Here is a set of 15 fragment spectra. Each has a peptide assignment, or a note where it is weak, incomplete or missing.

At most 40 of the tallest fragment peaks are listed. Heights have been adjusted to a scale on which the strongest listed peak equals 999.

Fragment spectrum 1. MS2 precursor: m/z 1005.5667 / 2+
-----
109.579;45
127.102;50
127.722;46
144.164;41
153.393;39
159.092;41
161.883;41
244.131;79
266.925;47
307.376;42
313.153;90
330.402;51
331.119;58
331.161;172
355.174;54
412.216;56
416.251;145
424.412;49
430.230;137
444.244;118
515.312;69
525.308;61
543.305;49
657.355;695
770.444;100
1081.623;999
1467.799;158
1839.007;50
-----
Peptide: LSSGVVWSLPITLPVDAQK (90%)
Modifications: none
Backbone bonds with an ion: 5 of 18
Protein match: Sulfate adenylyltransferase (sat, O34764)
Measured neutral mass: 2009.119 Da
Marked peaks:
657.355 → y6
770.444 → y7
1081.623 → y10
1467.799 → y13
444.244 → b5
543.305 → b6
525.308 → b6-H2O
416.251 → a5
331.161 → internal SSGV
159.092 → immonium W

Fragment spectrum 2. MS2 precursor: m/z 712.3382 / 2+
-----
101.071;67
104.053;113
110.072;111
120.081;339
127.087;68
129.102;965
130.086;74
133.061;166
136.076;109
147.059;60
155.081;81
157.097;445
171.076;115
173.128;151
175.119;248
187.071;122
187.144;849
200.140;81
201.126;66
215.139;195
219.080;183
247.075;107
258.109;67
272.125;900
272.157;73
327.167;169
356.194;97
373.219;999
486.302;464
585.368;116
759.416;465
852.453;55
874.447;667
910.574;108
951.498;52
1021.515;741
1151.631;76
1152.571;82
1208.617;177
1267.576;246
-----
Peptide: GVDMFDC[+71.0371]VLPTR (90%)
Protein match: Queuine tRNA-ribosyltransferase (tgt, O32053)
Measured neutral mass: 1422.662 Da
Marked peaks:
175.119 → y1
373.219 → y3
486.302 → y4
585.368 → y5
759.416 → y6
874.447 → y7
1021.515 → y8
1152.571 → y9
1267.576 → y10
157.097 → b2
272.125 → b3
356.194 → y3-NH3
129.102 → a2
219.080 → internal DM-CO
247.075 → internal DM
104.053 → immonium M
120.081 → immonium F

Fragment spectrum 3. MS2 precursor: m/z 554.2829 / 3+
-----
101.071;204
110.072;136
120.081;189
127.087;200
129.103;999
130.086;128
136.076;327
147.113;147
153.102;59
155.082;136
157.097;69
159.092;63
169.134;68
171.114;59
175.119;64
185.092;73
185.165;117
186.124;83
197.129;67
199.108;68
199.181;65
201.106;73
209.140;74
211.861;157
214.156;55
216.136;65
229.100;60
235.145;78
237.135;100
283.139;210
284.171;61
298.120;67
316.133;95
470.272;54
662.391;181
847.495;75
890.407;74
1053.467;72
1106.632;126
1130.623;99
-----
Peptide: GPQIIVYDASM(+15.99)VSHK (99%)
Modifications: oxidation on M11
Backbone bonds with an ion: 7 of 14
Protein match: Putative aminopeptidase YsdC (ysdC, P94521)
Measured neutral mass: 1659.827 Da
Marked peaks:
147.113 → y1
284.171 → y2
470.272 → y4
890.407 → y8
1053.467 → y9
155.082 → b2
283.139 → b3
129.103 → y1-H2O
130.086 → y1-NH3
127.087 → a2
101.071 → immonium Q
110.072 → immonium H
136.076 → immonium Y

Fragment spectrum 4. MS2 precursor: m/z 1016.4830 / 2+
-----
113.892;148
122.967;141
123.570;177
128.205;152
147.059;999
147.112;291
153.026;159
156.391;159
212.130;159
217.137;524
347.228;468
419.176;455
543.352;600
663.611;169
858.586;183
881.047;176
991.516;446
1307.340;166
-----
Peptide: MLC[+71.0371]C[+71.0371]STFLGDFEPVSIK (90%)
Protein match: Stage 0 sporulation protein YaaT (yaaT, P37541)
Measured neutral mass: 2030.951 Da
Marked peaks:
147.112 → y1
347.228 → y3
543.352 → y5
991.516 → y9
419.176 → b3
217.137 → a2

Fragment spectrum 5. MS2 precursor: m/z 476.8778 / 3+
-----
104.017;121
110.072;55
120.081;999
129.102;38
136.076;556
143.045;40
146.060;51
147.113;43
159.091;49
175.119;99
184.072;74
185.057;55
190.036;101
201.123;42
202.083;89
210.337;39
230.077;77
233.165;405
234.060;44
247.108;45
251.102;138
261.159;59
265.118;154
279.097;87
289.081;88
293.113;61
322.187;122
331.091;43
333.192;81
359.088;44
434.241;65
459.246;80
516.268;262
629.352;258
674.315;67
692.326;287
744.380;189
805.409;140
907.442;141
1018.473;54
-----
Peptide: NDYEYDLGHFR (99%)
Modifications: none
Backbone bonds with an ion: 8 of 10
Protein match: tRNA uridine(34) hydroxylase (trhO, O31457)
Measured neutral mass: 1427.612 Da
Marked peaks:
175.119 → y1
322.187 → y2
459.246 → y3
516.268 → y4
629.352 → y5
744.380 → y6
907.442 → y7
230.077 → b2
1018.473 → y8-H2O
202.083 → a2
251.102 → internal DY-CO
265.118 → internal YE-CO
279.097 → internal DY
293.113 → internal YE
110.072 → immonium H
120.081 → immonium F
136.076 → immonium Y

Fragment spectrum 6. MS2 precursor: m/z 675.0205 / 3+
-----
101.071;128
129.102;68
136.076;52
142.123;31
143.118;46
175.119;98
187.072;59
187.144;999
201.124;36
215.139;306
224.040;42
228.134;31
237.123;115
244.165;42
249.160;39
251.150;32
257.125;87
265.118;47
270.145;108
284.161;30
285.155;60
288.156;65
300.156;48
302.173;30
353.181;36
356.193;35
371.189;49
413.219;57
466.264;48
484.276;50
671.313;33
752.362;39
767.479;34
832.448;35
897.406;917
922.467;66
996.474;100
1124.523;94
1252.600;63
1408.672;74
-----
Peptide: TLSSIIGVQQVPEEETHR (99%)
Modifications: none
Backbone bonds with an ion: 10 of 17
Protein match: UTP--glucose-1-phosphate uridylyltransferase (gtaB, Q05852)
Measured neutral mass: 2022.040 Da
Marked peaks:
175.119 → y1
413.219 → y3
671.313 → y5
897.406 → y7
996.474 → y8
1124.523 → y9
1252.600 → y10
1408.672 → y12
215.139 → b2
302.173 → b3
284.161 → b3-H2O
371.189 → b4-H2O
484.276 → b5-H2O
187.144 → a2
201.124 → internal LS
228.134 → internal VQ
257.125 → internal QQ
270.145 → internal LSS-H2O
285.155 → internal GVQ
288.156 → internal LSS
356.193 → internal VQQ
101.071 → immonium Q

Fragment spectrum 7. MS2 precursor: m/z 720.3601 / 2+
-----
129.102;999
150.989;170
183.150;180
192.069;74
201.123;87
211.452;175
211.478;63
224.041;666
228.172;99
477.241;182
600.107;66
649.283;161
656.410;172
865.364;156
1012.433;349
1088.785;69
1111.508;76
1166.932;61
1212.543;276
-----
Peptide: KVTVFTDGDGGTSR (90%)
Modifications: none
Backbone bonds with an ion: 6 of 13
Protein match: Uncharacterized ATPase YjoB (yjoB, O34703)
Measured neutral mass: 1438.706 Da
Marked peaks:
477.241 → y5
649.283 → y7
865.364 → y9
1012.433 → y10
1111.508 → y11
1212.543 → y12
228.172 → b2

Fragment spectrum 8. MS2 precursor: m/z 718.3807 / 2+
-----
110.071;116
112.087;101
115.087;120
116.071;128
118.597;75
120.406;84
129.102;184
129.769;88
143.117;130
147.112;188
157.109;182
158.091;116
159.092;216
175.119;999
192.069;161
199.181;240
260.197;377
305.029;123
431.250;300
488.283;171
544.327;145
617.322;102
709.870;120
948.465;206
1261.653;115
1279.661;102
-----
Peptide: RGVLTYEEIAER (90%)
Modifications: none
Backbone bonds with an ion: 4 of 11
Protein match: RNA polymerase sigma factor SigA (sigA, P06224)
Measured neutral mass: 1434.747 Da
Marked peaks:
175.119 → y1
488.283 → y4
617.322 → y5
1279.661 → y11
948.465 → b8
1261.653 → b11
157.109 → y1-H2O
158.091 → y1-NH3
709.870 → parent-NH3++
112.087 → immonium R-NH3

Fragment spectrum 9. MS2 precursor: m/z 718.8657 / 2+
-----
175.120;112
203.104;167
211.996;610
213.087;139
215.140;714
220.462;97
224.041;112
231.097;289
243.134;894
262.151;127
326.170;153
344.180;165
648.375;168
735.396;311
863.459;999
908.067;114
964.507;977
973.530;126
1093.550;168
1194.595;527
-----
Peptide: IETETGASTATISR (99%)
Modifications: none
Backbone bonds with an ion: 8 of 13
Protein match: Uncharacterized protein YerC (yerC, Q7BVT7)
Measured neutral mass: 1435.717 Da
Marked peaks:
175.120 → y1
262.151 → y2
648.375 → y6
735.396 → y7
863.459 → y9
964.507 → y10
1093.550 → y11
1194.595 → y12
243.134 → b2
344.180 → b3
326.170 → b3-H2O
215.140 → a2
203.104 → internal ET-CO
213.087 → internal ET-H2O
231.097 → internal ET

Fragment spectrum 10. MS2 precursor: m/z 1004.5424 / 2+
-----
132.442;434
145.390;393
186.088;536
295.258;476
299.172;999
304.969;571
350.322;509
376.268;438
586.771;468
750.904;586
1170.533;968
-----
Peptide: QGLISIIIPSYNEGYNVK (60%); alternatively something unlisted (40%)
Measured neutral mass: 2007.070 Da
Marked peaks:
1170.533 → y10
186.088 → b2
299.172 → b3

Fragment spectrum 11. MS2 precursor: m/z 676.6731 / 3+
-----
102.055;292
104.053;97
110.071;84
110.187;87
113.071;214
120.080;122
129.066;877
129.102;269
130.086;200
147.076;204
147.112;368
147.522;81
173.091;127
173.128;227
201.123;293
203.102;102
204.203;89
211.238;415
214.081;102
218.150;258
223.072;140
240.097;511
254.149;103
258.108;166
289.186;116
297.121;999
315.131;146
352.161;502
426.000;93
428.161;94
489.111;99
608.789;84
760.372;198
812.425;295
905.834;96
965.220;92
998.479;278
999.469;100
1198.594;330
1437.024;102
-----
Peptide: EQGMATVISITHDLNEAAK (90%)
Modifications: none
Backbone bonds with an ion: 8 of 18
Protein match: Energy-coupling factor transporter ATP-binding protein EcfA1 (ecfA, P40735)
Measured neutral mass: 2026.997 Da
Marked peaks:
147.112 → y1
218.150 → y2
289.186 → y3
760.372 → y7
998.479 → y9
1198.594 → y11
258.108 → b2
315.131 → b3
129.102 → y1-H2O
130.086 → y1-NH3
201.123 → y2-NH3
240.097 → b2-H2O
297.121 → b3-H2O
428.161 → b4-H2O
102.055 → a1
173.091 → internal AT
104.053 → immonium M
110.071 → immonium H

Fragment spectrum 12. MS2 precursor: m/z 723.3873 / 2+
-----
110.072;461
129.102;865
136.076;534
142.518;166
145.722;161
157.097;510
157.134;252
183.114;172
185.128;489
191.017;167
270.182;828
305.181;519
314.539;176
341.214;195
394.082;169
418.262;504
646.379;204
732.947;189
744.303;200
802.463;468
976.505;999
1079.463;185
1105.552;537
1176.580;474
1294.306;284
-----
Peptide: GVLAEC[+71.0371]GVEVLGTK (90%)
Protein match: Carbamoyl phosphate synthase pyrimidine-specific large chain (pyrAB, P25994)
Measured neutral mass: 1444.760 Da
Marked peaks:
305.181 → y3
418.262 → y4
646.379 → y6
802.463 → y8
976.505 → y9
1105.552 → y10
1176.580 → y11
157.097 → b2
270.182 → b3
341.214 → b4
129.102 → a2
157.134 → internal LA-CO
185.128 → internal LA

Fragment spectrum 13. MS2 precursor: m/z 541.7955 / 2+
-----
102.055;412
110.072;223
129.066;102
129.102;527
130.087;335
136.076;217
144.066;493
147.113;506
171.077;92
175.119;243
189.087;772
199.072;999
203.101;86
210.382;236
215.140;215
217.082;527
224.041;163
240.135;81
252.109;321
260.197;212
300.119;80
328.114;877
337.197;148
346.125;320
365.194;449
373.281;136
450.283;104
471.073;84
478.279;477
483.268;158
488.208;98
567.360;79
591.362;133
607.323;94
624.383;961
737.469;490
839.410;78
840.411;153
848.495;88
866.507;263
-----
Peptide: DTEIGGHLIK (99%)
Modifications: none
Backbone bonds with an ion: 7 of 9
Protein match: Putative cytochrome P450 YjiB (yjiB, O34374)
Measured neutral mass: 1081.576 Da
Marked peaks:
147.113 → y1
260.197 → y2
373.281 → y3
567.360 → y5
624.383 → y6
737.469 → y7
866.507 → y8
217.082 → b2
346.125 → b3
129.102 → y1-H2O
130.087 → y1-NH3
848.495 → y8-H2O
199.072 → b2-H2O
328.114 → b3-H2O
189.087 → a2
252.109 → internal GGH
365.194 → internal IGGH
102.055 → immonium E
110.072 → immonium H

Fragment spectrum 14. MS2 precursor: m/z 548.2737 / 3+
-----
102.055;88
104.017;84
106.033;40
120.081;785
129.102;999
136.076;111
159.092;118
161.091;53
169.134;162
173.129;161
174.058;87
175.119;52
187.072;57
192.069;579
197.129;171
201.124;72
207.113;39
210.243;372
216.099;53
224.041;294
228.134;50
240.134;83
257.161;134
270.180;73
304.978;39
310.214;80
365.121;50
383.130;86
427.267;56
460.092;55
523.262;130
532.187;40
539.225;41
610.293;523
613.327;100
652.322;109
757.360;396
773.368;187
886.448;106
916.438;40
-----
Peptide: KLSGEEEIFSSNFR (90%)
Modifications: none
Backbone bonds with an ion: 5 of 13
Protein match: Type II restriction enzyme BsuMI component YdiS (ydiS, O34885)
Measured neutral mass: 1641.799 Da
Marked peaks:
175.119 → y1
523.262 → y4
610.293 → y5
757.360 → y6
773.368 → b7
886.448 → b8
102.055 → immonium E
120.081 → immonium F

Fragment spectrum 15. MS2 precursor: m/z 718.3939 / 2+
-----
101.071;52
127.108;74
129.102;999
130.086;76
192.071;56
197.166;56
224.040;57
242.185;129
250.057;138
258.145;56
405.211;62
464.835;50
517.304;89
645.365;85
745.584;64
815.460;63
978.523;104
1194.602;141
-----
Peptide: KLSEYGLQLQEK (90%)
Modifications: none
Backbone bonds with an ion: 5 of 11
Protein match: Small ribosomal subunit protein uS4 (rpsD, P21466)
Measured neutral mass: 1434.773 Da
Marked peaks:
517.304 → y4
645.365 → y5
815.460 → y7
978.523 → y8
1194.602 → y10
242.185 → b2
129.102 → y1-H2O
130.086 → y1-NH3
258.145 → y2-H2O
101.071 → immonium Q

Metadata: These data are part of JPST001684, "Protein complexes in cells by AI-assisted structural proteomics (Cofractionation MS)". organism=Bacillus subtilis subsp. subtilis str. 168. Proteins were digested with trypsin. Measurements were performed with Q Exactive as the instrument.